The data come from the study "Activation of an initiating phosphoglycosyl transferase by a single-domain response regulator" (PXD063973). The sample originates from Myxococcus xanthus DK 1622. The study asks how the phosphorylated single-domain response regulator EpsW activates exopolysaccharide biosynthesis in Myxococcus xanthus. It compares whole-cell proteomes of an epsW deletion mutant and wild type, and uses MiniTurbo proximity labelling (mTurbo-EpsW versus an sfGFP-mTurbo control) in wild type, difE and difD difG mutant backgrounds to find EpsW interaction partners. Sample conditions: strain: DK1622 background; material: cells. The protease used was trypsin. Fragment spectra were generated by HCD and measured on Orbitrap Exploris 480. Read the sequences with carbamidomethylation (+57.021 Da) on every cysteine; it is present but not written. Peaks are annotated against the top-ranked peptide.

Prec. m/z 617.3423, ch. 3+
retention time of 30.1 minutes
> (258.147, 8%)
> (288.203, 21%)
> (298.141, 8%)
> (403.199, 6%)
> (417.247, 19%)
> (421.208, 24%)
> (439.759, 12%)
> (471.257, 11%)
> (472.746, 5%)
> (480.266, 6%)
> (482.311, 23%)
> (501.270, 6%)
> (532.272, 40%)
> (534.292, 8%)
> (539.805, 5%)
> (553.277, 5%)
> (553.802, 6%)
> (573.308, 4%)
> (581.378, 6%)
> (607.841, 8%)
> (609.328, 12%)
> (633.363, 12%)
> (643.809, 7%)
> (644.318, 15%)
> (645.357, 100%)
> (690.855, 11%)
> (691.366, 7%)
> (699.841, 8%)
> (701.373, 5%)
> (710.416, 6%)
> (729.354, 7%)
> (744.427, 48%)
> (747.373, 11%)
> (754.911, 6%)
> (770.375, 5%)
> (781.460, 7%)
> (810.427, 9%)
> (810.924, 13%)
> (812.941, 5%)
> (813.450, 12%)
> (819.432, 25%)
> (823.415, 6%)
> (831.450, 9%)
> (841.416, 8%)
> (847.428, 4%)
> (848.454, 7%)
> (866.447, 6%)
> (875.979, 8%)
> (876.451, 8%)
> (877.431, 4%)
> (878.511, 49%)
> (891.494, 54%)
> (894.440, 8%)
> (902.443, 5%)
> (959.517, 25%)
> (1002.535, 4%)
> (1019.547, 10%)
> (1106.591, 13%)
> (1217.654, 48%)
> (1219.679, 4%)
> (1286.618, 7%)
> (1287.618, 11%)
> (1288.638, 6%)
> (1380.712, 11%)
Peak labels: 288.203 is y2 +LR; 417.247 is y3 +E; 532.272 is y4 +D; 645.357 is y5 +I; 744.427 is y6 +V; 891.494 is y7 +F; 1019.547 is y8 +Q; 1217.654 is y10 +PT; 609.328 is y10++; 1380.712 is y11 +Y; 690.855 is y11++; 754.911 is y12++ +K; 819.432 is y13++ +E; 875.979 is y14++ +I; 633.363 is b5; 831.450 is b7 +PT; 959.517 is b8 +Q; 480.266 is b8++; 1106.591 is b9 +F; 553.802 is b9++; 1002.535 is y8-NH3; 501.270 is y8-H2O++; 810.427 is y13-H2O++; 810.924 is y13-NH3++; 813.450 is b7-H2O; 471.257 is b8-H2O++; 258.147 is int. EK; 403.199 is int. EKY-H2O; 421.208 is int. EKY; 534.292 is int. IEKY; 573.308 is int. PTQFV
Proposed sequence: VIEKYPTQFVIDELR
Match probability: 99%
PTMs: none | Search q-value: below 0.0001 | Protein's organism: Myxococcus xanthus | Precursor neutral mass: 1849.005 Da